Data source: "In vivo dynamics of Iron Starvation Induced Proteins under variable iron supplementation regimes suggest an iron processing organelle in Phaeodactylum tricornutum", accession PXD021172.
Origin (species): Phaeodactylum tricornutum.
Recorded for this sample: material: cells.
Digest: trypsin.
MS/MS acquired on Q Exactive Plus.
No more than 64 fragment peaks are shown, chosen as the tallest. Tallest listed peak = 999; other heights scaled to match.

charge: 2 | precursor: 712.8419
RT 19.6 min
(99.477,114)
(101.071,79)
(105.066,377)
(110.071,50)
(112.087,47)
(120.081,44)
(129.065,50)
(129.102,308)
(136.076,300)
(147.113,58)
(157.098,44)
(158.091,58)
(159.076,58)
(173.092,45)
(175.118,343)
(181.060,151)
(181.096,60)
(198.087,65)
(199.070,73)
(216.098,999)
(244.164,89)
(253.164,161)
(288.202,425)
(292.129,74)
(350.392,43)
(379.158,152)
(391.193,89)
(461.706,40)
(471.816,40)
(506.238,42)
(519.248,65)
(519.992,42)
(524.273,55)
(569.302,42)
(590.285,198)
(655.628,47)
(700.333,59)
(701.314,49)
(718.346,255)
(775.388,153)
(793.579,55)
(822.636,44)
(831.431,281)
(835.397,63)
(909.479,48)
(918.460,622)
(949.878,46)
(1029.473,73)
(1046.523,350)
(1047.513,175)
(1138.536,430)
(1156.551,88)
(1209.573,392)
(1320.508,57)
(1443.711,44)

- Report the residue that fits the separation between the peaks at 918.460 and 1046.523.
  Observed difference: 128.063. Matching residue: glutamine (Q). Residue mass: 128.059.

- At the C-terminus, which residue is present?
  R (arginine).

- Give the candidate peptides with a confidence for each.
  SQYQSLQAQSER (prob. 0.99)

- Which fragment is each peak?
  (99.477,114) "?"
(101.071,79) "imm. Q"
(105.066,377) "?"
(110.071,50) "?"
(112.087,47) "imm. R-NH3"
(120.081,44) "?"
(129.065,50) "?"
(129.102,308) "?"
(136.076,300) "imm. Y"
(147.113,58) "?"
(157.098,44) "?"
(158.091,58) "y1-NH3"
(159.076,58) "?"
(173.092,45) "?"
(175.118,343) "y1"
(181.060,151) "?"
(181.096,60) "?"
(198.087,65) "b2-H2O"
(199.070,73) "b2-NH3"
(216.098,999) "b2"
(244.164,89) "?"
(253.164,161) "?"
(288.202,425) "?"
(292.129,74) "internal-QY"
(350.392,43) "?"
(379.158,152) "b3"
(391.193,89) "y3"
(461.706,40) "?"
(471.816,40) "?"
(506.238,42) "?"
(519.248,65) "y4"
(519.992,42) "?"
(524.273,55) "?"
(569.302,42) "?"
(590.285,198) "y5"
(655.628,47) "?"
(700.333,59) "y6-H2O"
(701.314,49) "y6-NH3"
(718.346,255) "y6"
(775.388,153) "?"
(793.579,55) "?"
(822.636,44) "?"
(831.431,281) "y7"
(835.397,63) "b7"
(909.479,48) "?"
(918.460,622) "y8"
(949.878,46) "?"
(1029.473,73) "?"
(1046.523,350) "y9"
(1047.513,175) "?"
(1138.536,430) "?"
(1156.551,88) "?"
(1209.573,392) "y10"
(1320.508,57) "?"
(1443.711,44) "?"

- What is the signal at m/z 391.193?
  That's y3 at m/z 391.193, in other words the last 3 residues (SER), charge 1+.